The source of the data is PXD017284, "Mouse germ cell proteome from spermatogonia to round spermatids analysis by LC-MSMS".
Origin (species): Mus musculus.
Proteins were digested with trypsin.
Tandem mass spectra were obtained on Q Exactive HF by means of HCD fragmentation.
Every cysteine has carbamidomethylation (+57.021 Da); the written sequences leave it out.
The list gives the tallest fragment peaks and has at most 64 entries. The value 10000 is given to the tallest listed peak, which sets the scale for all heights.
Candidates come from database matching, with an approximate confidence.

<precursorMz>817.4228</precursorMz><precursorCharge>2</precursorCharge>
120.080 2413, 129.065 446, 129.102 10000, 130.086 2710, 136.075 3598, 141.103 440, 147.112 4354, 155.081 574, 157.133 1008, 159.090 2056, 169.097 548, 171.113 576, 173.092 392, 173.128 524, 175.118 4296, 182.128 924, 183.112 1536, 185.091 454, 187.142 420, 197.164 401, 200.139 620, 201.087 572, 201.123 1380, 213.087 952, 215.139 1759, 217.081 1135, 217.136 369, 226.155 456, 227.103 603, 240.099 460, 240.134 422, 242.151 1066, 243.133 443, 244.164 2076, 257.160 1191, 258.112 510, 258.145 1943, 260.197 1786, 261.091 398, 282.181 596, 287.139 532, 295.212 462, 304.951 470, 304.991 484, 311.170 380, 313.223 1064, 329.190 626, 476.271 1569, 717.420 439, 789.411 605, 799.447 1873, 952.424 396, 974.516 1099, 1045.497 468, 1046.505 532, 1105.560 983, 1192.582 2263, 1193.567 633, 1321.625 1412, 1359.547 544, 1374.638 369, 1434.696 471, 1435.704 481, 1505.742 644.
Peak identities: y1-H2O at 129.10, y1-NH3 at 130.09, y1 at 147.11, b2-H2O at 182.13, b2-NH3 at 183.11, b2 at 200.14, y2 at 260.20, b3-H2O at 295.21, b3 at 313.22, y4 at 476.27, y6 at 717.42, y8 at 974.52, b9 at 1045.50, b9 isotope at 1046.51, y9 at 1105.56, y10 at 1192.58, y11 at 1321.63, b12 at 1374.64, y12 at 1434.70, y12 isotope at 1435.70, y13 at 1505.74
Ranked matches:
1. KAIESMEQQLSELK | 99%
Modifications: none
Chemical formula: C69H120N18O25S
Calculated monoisotopic mass: 1632.8393 Da
Mass error: -5.0 ppm
Cleavages seen: 11 of 13
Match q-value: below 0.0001
Organism: Mus musculus